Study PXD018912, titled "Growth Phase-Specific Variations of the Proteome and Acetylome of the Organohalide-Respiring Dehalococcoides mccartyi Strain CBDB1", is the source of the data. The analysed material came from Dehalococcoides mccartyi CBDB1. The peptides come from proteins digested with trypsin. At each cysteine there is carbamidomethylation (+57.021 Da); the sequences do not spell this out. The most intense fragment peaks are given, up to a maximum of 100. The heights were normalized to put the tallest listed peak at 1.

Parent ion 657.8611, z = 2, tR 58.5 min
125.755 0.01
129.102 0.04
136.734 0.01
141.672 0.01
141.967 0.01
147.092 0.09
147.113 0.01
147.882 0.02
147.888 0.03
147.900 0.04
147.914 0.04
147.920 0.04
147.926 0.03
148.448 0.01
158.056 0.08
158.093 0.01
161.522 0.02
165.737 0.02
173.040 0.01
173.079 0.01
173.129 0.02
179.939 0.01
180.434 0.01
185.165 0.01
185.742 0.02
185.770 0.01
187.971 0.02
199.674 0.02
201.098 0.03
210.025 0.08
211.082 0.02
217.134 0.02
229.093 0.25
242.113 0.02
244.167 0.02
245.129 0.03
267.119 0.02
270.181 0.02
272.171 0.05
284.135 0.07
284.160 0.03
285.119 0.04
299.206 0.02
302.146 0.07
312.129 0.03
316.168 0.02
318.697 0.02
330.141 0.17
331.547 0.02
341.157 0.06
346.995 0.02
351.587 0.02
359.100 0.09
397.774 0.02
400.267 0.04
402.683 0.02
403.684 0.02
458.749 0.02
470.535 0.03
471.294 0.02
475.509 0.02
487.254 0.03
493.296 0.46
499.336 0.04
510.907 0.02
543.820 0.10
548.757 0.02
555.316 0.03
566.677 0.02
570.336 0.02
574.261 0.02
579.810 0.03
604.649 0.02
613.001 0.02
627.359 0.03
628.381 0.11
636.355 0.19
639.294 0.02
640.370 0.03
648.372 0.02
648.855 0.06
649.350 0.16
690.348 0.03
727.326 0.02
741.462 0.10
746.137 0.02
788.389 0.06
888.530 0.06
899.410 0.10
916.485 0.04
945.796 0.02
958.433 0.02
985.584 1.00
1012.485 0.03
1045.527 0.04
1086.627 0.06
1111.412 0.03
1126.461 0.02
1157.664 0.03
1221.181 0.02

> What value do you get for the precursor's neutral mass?
1313.708 Da [(m/z − 1.00728) × 2].

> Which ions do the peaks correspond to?
158.056 → b1+
158.093 → y1-NH3+
201.098 → a2+
211.082 → b2-H2O+
217.134 → internal-PF-CO
229.093 → b2+
245.129 → internal-PF
272.171 → y2+
302.146 → a3+
312.129 → b3-H2O+
330.141 → b3+
400.267 → y3+
487.254 → internal-PFIE
493.296 → y8++
499.336 → y4+
543.820 → y9++
570.336 → y10-H2O++
574.261 → b5+
628.381 → y5+
648.855 → parent-H2O++
649.350 → parent-NH3++
741.462 → y6+
888.530 → y7+
985.584 → y8+
1086.627 → y9+
1157.664 → y10+

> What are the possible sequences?
[Carbamyl]-NATPFIEVKPR
Reliability: highly likely, 85%

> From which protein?
Small ribosomal subunit protein uS7 (rpsG, Q3ZZM7), residues 68 to 78.

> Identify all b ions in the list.
b1, b2, b3 and b5.